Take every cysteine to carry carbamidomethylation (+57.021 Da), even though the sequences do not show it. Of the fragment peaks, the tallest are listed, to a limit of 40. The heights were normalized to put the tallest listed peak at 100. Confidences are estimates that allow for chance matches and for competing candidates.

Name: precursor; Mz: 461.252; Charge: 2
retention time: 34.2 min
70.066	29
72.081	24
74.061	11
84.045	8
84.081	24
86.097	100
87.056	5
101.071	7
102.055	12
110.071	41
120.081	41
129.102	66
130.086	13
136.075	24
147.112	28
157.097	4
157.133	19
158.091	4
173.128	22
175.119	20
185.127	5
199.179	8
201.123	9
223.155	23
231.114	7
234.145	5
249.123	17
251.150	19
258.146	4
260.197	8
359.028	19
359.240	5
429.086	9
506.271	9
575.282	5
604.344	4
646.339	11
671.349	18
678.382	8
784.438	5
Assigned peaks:
175.119	y(1)+ +R
671.349	y(5)+
784.438	y(6)+ +L
251.150	b(2)+ +HL
158.091	y(1)-NH3+
223.155	a(2)+
86.097	imm L/I
110.071	imm H
136.075	imm Y
Interpretation: HLYYLGR (95%)
Modified residues: none
Formula: C44H64N12O10
Theoretical neutral mass: 920.4868 Da
Explained intensity: 36%
Backbone bonds with an ion: 3 of 6
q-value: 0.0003
Source protein: PCI domain-containing protein (100114055, A0A7M7G7B9)
Species: Nasonia vitripennis
Neutral mass: 920.489 Da
Stretches of unproven order: Y3-G6

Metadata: The analysed material came from Nasonia vitripennis. Proteins were cut into peptides with trypsin. Acquisition was done on Q Exactive HF.